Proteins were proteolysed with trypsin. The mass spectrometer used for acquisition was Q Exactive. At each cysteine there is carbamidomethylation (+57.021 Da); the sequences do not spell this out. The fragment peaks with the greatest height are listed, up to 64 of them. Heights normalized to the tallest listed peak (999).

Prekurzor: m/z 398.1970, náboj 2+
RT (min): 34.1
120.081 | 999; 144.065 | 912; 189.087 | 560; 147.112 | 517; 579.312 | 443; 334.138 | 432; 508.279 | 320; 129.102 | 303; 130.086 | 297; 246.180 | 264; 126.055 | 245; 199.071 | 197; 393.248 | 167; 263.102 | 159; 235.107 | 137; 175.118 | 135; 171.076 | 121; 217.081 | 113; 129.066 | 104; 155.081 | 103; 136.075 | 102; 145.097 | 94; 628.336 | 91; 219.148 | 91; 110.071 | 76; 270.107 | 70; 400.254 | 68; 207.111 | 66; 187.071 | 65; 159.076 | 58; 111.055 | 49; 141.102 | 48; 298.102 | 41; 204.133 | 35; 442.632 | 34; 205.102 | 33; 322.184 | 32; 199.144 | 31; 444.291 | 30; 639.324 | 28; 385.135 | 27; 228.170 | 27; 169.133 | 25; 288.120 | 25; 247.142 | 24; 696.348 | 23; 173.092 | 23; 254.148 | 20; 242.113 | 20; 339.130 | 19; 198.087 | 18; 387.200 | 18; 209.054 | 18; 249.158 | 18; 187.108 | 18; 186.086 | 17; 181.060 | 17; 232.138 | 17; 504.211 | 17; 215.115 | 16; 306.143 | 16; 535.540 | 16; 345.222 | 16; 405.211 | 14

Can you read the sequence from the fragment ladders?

Precursor (2+) at m/z 398.1970: neutral mass 794.379 Da.

y-ion series, C-terminus onward, starting at 19.018 (water plus a proton):
y1 147.112: +128.094 = K
y2 246.180: +99.068 = V
y3 393.248: +147.068 = F
y4 508.279: +115.031 = D
y5 579.312: +71.033 = A
The last y ion falls 216.07 short of MH+, which corresponds to maybe D + T, or E + S; order not shown

b series, read from the N-terminus, beginning at a proton (1.007):
b2 217.081: +216.074 = maybe D + T, or E + S; order not shown
b3 288.120: +71.039 = A

Sequence with mass gaps: [gap 216.074]ADFVK.

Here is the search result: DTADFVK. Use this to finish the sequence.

- DT: calculated 216.075, observed 216.074
Its calculated mass is 794.381 Da, and the precursor gives 794.379.

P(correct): 0.99
Matched peaks:
immonium F 120.081
a(2)+ 189.087
y(1)+ 147.112
y(5)+ 579.312
internal ADF 334.138
y(4)+ 508.279
y(1)-H2O+ 129.102
y(1)-NH3+ 130.086
y(2)+ 246.180
b(2)-H2O+ 199.071
y(3)+ 393.248
internal DF 263.102
internal DF-CO 235.107
b(2)+ 217.081
internal TA-H2O 155.081
internal TA-CO 145.097
internal FV-CO 219.148
b(3)-H2O+ 270.107
internal AD 187.071
internal AD-CO 159.076
b(4)-H2O+ 385.135
y(2)-H2O+ 228.170
b(3)+ 288.120
internal FV 247.142
internal TA 173.092